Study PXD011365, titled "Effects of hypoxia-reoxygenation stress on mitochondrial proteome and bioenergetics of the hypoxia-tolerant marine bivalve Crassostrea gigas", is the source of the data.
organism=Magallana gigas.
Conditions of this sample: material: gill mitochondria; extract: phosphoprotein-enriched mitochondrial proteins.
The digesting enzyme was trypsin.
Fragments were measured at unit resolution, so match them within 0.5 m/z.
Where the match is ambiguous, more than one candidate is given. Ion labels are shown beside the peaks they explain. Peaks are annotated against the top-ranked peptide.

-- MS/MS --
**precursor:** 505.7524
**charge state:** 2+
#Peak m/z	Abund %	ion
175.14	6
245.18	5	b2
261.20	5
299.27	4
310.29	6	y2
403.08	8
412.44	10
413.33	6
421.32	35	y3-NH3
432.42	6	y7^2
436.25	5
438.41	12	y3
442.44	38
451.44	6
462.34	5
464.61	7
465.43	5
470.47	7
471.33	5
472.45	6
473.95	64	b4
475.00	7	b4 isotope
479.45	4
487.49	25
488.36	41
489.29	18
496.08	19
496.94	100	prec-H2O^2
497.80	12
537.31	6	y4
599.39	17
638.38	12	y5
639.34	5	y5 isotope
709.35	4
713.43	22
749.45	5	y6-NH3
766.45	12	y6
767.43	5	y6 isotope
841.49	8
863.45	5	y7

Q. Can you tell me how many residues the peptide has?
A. Peptide length = 8 residues.

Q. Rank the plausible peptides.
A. M[Oxidation]PQTVQYK
Estimated probability: 0.99